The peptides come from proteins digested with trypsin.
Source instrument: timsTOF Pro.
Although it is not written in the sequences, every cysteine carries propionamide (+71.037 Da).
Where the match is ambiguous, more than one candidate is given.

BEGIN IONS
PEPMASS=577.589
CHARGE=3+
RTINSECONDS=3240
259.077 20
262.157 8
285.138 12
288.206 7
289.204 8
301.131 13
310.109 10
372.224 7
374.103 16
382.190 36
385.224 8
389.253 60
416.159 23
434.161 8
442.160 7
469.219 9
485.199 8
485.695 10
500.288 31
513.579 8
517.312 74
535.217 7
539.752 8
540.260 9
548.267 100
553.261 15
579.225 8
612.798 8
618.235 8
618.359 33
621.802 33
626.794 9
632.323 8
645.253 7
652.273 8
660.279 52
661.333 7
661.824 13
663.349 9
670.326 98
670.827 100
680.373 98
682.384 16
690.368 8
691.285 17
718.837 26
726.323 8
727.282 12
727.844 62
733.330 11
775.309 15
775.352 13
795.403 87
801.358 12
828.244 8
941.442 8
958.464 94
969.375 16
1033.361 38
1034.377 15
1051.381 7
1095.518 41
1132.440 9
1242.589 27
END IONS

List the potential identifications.
EM(+15.99)DPFHYDYQTLR, probability 99%

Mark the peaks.
y2 at 288.206 | y3 at 389.253 | y4 at 517.312 | y5 at 680.373 | y6 at 795.403 | y7 at 958.464 | y8 at 1095.518 | y8^2 at 548.267 | y9 at 1242.589 | y9^2 at 621.802 | y10^2 at 670.326 | y11^2 at 727.844 | y12^2 at 801.358 | b8 at 1051.381 | y3-NH3 at 372.224 | y4-NH3 at 500.288 | y5-NH3 at 663.349 | y7-NH3 at 941.442 | y8-NH3^2 at 539.752 | y9-H2O^2 at 612.798 | y11-H2O^2 at 718.837 | b2-H2O at 259.077 | b3-H2O at 374.103 | b8-H2O at 1033.361 | int(HY) at 301.131 | int(PFH) at 382.190 | int(HYD) at 416.159 | int(YDY) at 442.160 | int(HYDY) at 579.225 | int(PFHYD) at 660.279 | y10^2 M+1 at 670.827

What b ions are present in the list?
b8.